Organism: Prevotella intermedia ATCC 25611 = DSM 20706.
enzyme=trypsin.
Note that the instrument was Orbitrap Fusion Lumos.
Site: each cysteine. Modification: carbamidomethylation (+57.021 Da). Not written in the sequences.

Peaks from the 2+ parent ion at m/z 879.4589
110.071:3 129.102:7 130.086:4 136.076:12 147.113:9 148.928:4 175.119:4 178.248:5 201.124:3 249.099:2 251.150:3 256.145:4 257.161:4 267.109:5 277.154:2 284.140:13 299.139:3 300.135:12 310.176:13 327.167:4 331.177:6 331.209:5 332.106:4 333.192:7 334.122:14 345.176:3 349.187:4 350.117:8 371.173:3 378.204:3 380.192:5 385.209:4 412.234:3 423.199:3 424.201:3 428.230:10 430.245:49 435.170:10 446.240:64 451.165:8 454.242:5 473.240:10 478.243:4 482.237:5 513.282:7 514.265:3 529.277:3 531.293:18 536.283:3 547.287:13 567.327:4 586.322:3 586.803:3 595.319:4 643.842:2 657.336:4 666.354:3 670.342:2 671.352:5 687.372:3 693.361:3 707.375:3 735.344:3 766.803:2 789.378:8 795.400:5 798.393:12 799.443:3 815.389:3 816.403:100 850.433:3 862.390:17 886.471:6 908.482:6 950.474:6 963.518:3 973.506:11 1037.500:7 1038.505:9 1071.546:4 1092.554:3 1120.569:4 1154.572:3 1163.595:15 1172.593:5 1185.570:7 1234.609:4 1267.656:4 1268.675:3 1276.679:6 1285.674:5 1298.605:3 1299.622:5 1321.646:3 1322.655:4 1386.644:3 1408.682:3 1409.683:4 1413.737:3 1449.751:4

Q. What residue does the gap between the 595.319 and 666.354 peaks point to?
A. The residue mass of alanine (A) is 71.037, which matches the gap of 71.035.

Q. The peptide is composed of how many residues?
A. Residue count: 14.

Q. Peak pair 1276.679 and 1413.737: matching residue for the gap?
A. The separation is 137.058, consistent with histidine (H) at residue mass 137.059.

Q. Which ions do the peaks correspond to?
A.
y1: 147.11
y2: 310.18
y3: 473.24
y4: 586.32
y5: 687.37
y6: 850.43
y7: 963.52
y8: 1092.55
y9: 1163.60
y10: 1276.68
y11: 1413.74
y11 2+: 707.38
b3: 345.18
b4: 482.24
b5: 595.32
b6: 666.35
b7: 795.40
b8: 908.48
b9: 1071.55
b9 2+: 536.28
b10: 1172.59
b10 2+: 586.80
b11: 1285.67
y1-H2O: 129.10
y1-NH3: 130.09
y5-NH3: 670.34
b3-H2O: 327.17
b10-H2O: 1154.57
b11-H2O: 1267.66
a4: 454.24
a5: 567.33
internal IYT: 378.20
internal EHL: 380.19
immonium H: 110.07
immonium Y: 136.08

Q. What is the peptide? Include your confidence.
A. SKEHLAEIYTLYYK
Confidence: high
Another precursor seems to contribute: GGGLSSNFSSSNAIM(+15.99)GVR, 2+, precursor 878.92. Ions: y1 175.12, y3 331.21, y4 478.24, y9 950.47, y10 1037.50, y12 1298.61